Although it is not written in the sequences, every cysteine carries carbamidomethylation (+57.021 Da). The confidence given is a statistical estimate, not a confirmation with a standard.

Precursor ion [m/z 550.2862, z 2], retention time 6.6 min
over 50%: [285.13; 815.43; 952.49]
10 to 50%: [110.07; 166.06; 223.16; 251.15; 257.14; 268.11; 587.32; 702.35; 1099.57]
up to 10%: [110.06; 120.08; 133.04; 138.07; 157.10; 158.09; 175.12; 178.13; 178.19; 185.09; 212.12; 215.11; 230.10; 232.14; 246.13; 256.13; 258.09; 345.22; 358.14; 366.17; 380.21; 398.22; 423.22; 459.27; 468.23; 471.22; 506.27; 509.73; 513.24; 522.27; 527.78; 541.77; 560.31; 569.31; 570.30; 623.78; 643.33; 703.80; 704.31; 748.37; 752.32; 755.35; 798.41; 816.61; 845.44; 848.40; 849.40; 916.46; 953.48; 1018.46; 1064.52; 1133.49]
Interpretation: FHLDQNIGR, very high
Mods: none; Calculated monoisotopic mass: 1098.5570 Da
Interpreted peaks: 110.07 [imm. H] | 120.08 [imm. F] | 158.09 [y(1)-NH3] | 175.12 [y(1)] | 215.11 [y(2)-NH3] | 223.16 [HL-CO internal] | 232.14 [y(2)] | 251.15 [HL internal] | 257.14 [a(2)] | 285.13 [b(2)] | 345.22 [y(3)] | 358.14 [DQN internal] | 366.17 [HLD internal] | 380.21 [b(3)-H2O] | 398.22 [b(3)] | 459.27 [y(4)] | 468.23 [y(8)-NH3++] | 471.22 [LDQN internal] | 513.24 [b(4)] | 541.77 [precursor-NH3++] | 570.30 [y(5)-NH3] | 587.32 [y(5)] | 702.35 [y(6)] | 755.35 [b(6)] | 798.41 [y(7)-NH3] | 815.43 [y(7)] | 952.49 [y(8)] | 1099.57 [precursor]

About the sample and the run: Cleavage enzyme: trypsin. MS used: Orbitrap Fusion Lumos.